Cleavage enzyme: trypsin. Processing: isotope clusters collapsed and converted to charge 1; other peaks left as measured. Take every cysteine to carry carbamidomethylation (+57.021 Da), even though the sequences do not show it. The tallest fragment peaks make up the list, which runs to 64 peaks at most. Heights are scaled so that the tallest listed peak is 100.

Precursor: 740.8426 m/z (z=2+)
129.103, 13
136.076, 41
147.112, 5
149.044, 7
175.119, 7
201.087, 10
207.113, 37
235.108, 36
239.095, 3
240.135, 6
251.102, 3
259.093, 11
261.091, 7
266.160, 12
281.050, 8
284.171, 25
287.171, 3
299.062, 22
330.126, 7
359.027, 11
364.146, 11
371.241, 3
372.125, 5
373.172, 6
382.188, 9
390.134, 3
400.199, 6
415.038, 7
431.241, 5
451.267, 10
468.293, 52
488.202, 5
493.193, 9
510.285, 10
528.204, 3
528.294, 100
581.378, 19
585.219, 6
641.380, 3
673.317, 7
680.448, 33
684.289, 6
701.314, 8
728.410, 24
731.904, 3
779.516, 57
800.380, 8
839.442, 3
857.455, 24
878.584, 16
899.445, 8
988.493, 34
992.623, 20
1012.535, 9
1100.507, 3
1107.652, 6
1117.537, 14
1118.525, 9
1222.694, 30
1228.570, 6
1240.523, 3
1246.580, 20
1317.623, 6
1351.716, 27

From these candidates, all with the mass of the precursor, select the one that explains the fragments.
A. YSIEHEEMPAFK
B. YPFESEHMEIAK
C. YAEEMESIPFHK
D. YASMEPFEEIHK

C. The matched b and y ions number 3 for A, 2 for B, 14 for C and 6 for D.

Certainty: high
Fragment matches: 147.112 [y1]; 284.171 [y2]; 431.241 [y3]; 528.294 [y4]; 641.380 [y5]; 728.410 [y6]; 857.455 [y7]; 988.493 [y8]; 1117.537 [y9]; 1246.580 [y10]; 1317.623 [y11]; 235.108 [b2]; 364.146 [b3]; 493.193 [b4]; 129.103 [y1-H2O]; 266.160 [y2-H2O]; 510.285 [y4-H2O]; 839.442 [y7-H2O]; 1100.507 [y9-NH3]; 1228.570 [y10-H2O]; 207.113 [a2]; 201.087 [internal-AE]; 259.093 [internal-EE]; 261.091 [internal-EM]; 372.125 [internal-EEM-H2O]; 382.188 [internal-PFH]; 390.134 [internal-EEM]; 136.076 [Imm-Y]